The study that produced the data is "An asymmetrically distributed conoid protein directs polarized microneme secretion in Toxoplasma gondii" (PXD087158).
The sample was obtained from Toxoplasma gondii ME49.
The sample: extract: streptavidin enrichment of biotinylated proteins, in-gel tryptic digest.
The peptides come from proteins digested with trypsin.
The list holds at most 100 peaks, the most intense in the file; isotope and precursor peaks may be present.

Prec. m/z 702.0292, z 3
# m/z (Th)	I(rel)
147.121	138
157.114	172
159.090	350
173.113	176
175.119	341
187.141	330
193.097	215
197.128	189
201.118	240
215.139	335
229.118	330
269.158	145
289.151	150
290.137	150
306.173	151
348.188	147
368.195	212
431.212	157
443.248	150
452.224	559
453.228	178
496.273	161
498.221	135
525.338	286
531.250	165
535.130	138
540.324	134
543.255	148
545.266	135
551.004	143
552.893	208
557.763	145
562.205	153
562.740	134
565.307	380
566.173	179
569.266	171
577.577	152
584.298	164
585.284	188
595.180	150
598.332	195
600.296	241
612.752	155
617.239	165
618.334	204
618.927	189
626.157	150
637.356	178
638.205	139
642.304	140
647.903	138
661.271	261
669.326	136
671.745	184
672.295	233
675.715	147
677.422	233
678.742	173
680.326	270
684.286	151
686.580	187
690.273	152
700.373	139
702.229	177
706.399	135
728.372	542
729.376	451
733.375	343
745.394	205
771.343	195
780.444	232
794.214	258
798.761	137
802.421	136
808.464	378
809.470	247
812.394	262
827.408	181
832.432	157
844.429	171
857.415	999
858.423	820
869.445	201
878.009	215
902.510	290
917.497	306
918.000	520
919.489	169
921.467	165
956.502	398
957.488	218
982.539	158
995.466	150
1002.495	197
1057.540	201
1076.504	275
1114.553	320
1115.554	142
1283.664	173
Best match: LTQSLGYVGAGTVEYLYNR, probability 0.99
Mods: none
Precursor error: +1.0 ppm
Organism: Toxoplasma gondii
Observed mass: 2103.066 Da
Residues the ladder does not order: L1-T2, Q3-G9, T12-V13, Y17-N18
Peak assignments:
175.12,y1
197.13,b2-H2O
215.14,b2
452.22,y3
453.23,y3 isotope
565.31,y4
584.30,y10-H2O^2+
728.37,y5
729.38,y5 isotope
745.39,b7-H2O
857.42,y6
858.42,y6 isotope
919.49,b9
1057.54,y8
1114.55,y9
1115.55,y9 isotope